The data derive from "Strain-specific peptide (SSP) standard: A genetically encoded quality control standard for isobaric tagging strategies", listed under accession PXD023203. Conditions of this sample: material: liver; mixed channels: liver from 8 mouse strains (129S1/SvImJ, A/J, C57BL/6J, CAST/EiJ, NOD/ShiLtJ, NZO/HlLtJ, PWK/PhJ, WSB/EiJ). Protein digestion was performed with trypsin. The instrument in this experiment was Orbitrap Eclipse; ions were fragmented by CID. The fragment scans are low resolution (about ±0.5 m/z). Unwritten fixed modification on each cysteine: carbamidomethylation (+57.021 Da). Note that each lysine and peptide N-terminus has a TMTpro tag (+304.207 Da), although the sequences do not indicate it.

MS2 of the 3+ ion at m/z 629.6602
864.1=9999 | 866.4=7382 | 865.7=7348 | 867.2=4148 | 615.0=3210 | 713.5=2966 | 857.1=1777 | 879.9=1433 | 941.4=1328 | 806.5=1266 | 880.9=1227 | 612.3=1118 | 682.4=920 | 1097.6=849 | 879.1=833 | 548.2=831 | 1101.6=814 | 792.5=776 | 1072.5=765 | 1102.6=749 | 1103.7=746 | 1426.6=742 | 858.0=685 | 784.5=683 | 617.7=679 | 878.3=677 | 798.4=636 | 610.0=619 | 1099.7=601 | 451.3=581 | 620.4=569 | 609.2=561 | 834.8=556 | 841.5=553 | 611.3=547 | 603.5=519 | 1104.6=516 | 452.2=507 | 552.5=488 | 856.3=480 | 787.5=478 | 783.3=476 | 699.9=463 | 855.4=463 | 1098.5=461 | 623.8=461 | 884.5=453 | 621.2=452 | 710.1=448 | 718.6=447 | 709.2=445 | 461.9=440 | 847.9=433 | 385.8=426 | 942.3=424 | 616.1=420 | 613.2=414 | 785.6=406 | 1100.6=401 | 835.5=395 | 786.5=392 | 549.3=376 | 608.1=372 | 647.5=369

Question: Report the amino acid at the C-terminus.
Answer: Residue: arginine (R).

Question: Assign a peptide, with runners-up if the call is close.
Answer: RPAWMGTTGYWTR (very strong, 99%)

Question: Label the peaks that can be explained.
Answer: 603.5 -> b8++, 612.3 -> b3-NH3, 613.2 -> b3-NH3 M+1, 682.4 -> y5, 713.5 -> b10++, 783.3 -> y6, 806.5 -> b11++, 857.1 -> b12++, 884.5 -> y7, 941.4 -> y8, 942.3 -> y8 M+1, 1072.5 -> y9, 1426.6 -> y12